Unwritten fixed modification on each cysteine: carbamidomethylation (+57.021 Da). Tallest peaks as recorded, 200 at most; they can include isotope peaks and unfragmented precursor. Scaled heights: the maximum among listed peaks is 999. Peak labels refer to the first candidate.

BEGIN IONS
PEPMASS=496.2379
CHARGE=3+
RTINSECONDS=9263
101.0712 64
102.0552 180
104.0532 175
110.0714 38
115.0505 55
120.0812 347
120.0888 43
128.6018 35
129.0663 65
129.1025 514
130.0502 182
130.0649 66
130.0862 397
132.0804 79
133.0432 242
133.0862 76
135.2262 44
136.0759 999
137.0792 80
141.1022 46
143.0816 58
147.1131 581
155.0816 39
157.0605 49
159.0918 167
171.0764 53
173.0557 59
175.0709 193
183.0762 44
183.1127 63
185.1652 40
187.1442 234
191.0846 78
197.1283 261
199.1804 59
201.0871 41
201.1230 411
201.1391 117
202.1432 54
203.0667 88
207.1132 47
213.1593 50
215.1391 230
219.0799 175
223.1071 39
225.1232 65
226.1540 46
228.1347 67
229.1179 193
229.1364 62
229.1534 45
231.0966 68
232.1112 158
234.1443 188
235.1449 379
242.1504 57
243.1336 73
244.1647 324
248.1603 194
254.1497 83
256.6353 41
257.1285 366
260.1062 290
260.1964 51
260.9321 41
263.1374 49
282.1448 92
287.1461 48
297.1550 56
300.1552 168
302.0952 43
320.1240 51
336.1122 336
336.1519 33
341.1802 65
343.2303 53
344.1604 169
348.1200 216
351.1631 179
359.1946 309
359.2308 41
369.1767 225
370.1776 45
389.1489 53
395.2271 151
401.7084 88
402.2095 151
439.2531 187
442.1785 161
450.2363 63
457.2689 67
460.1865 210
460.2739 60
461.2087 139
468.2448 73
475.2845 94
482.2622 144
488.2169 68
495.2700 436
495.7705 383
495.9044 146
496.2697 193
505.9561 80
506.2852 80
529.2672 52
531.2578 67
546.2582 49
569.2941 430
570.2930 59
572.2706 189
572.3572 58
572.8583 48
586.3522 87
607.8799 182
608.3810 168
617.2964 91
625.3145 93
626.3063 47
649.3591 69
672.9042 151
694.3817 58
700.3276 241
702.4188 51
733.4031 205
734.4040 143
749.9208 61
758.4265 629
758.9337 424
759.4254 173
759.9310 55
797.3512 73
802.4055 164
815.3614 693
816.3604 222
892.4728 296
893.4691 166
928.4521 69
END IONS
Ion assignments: 147.1131 (y1 +K); 248.1603 (y2 +T); 395.2271 (y3 +F); 482.2622 (y4 +S); 569.2941 (y5 +S); 700.3276 (y6 +M); 815.3614 (y7 +D); 928.4521 (y8 +I); 201.0871 (b2 +EA); 300.1552 (b3 +V); 460.1865 (b4 +C); 129.1025 (y1-H2O); 130.0862 (y1-NH3); 797.3512 (y7-H2O); 183.0762 (b2-H2O); 282.1448 (b3-H2O); 442.1785 (b4-H2O); 102.0552 (a1); 488.2169 (CVID internal); 104.0532 (imm(M)); 120.0812 (imm(F)); 133.0432 (imm(C(cam))); 570.2930 (y5 13C); 816.3604 (y7 13C)
Best candidate: EAVCVIDMSSFTK - 0.98
Mods: only the fixed ones
Molecular formula: C63H103N15O22S2
Calculated monoisotopic mass: 1485.6844 Da
Precursor mass error: +5.1 ppm
Cleavages seen: 11 of 12
Order not fixed by the main ion series: E1-A2

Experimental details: The sample originates from Homo sapiens. Experimental condition: material: colorectal tissue, microdissected cells (FFPE); clinical group: adenoma. Digestion enzyme: trypsin. Fragmentation used: HCD.